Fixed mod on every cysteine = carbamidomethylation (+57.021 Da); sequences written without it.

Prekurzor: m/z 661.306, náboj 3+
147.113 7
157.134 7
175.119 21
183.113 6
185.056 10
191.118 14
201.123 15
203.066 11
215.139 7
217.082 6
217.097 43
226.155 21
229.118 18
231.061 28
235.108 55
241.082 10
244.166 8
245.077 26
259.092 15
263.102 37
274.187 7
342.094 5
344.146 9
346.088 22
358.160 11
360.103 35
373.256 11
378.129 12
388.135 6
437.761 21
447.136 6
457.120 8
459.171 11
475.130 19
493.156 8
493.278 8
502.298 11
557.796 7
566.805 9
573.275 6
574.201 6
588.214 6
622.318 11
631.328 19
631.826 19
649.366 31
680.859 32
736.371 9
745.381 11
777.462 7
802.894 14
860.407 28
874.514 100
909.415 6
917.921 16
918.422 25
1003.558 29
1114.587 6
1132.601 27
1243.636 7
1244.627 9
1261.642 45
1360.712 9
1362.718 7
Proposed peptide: FDDDEVEEEPKFEVVR 0.99
Calculated monoisotopic mass: 1980.8953 Da
Explained intensity: 86%
From protein: Ribosome hibernation promoting factor (hpf, A3DJE4)
Position in protein: 108-123
Organism: Acetivibrio thermocellus
Explained peaks: 175.119 y1; 274.187 y2; 373.256 y3; 502.298 y4; 649.366 y5; 777.462 y6; 874.514 y7; 437.761 y7^2+; 1003.558 y8; 1132.601 y9; 566.805 y9^2+; 1261.642 y10; 631.328 y10^2+; 1360.712 y11; 680.859 y11^2+; 745.381 y12^2+; 802.894 y13^2+; 860.407 y14^2+; 917.921 y15^2+; 263.102 b2; 378.129 b3; 493.156 b4; 493.278 y8-18^2+; 1114.587 y9-18; 557.796 y9-18^2+; 1243.636 y10-18; 622.318 y10-18^2+; 736.371 y12-18^2+; 909.415 y15-17^2+; 235.108 a2; 201.123 internal-EV-28; 203.066 internal-DD-28; 217.082 internal-DE-28; 226.155 internal-PK; 229.118 internal-EV; 231.061 internal-DD; 241.082 internal-EE-18; 245.077 internal-DE; 259.092 internal-EE; 342.094 internal-DDE-18; 344.146 internal-DEV; 346.088 internal-DDD; 358.160 internal-EVE; 360.103 internal-DDE; 388.135 internal-EEE; 459.171 internal-DDEV; 475.130 internal-DDDE; 631.826 y10^2+ iso1; 918.422 y15^2+ iso1

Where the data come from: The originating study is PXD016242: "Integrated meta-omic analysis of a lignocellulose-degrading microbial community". Sample details: organism: SEM1b microbial consortium (Ruminiclostridium thermocellum, Coprothermobacter proteolyticus, Methanothermobacter thermautotrophicus and others); material: cells from culture; medium: spruce cellulose medium; time: 13 h. The protease here was trypsin. Run on Q Exactive, fragmented with HCD.